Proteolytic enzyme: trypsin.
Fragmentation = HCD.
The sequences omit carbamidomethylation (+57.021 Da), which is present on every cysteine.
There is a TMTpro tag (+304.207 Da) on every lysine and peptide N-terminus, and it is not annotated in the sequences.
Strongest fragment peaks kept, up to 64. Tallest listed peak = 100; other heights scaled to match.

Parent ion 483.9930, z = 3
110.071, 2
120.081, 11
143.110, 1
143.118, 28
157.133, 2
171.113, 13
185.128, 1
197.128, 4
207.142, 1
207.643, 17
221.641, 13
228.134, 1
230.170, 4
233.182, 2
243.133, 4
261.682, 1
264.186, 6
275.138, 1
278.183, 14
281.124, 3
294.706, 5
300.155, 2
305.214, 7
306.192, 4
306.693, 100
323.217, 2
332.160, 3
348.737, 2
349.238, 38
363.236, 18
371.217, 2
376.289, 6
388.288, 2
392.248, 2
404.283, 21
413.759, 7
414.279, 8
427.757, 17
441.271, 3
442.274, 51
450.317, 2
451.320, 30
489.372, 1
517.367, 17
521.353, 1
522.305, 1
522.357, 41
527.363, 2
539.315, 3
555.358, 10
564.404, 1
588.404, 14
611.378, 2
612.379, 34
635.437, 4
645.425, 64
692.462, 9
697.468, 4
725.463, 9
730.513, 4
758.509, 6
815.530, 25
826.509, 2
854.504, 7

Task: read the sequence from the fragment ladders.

The neutral mass calculated from the precursor m/z 483.9930 and charge 3+ is 1448.957 Da.

The y-ion series, read from the C-terminus, with a start of 19.018 (water plus a proton):
y1 451.320: +432.302 = K(+304.21)
y2 522.357: +71.037 = A
y3 635.437: +113.080 = L/I
y4 692.462: +57.025 = G
Delta (MH+ - last y): 757.50 = a gap that this step does not resolve

b series, read from the N-terminus, beginning at a proton (1.007):
b1 404.283: +403.276 = V with the terminal +304.21
b2 517.367: +113.084 = L/I
b3 588.404: +71.037 = A
b4 645.425: +57.021 = G
b5 758.509: +113.084 = L/I
b6 815.530: +57.021 = G
End of the b ladder to MH+ - H2O: 616.42 = a gap that this step does not resolve

Peptide match VIAGIGLAK; calc. mass 1448.958 Da. These steps cannot tell L from I.

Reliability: 0.99
Identified fragments: y1 = 451.320; y2 = 522.357; y2^2 = 261.682; y3 = 635.437; y4 = 692.462; b1 = 404.283; b2 = 517.367; b3 = 588.404; b4 = 645.425; b5 = 758.509; b6 = 815.530; a1 = 376.289; a2 = 489.372; a5 = 730.513; internal GIG = 228.134; tag ion = 305.214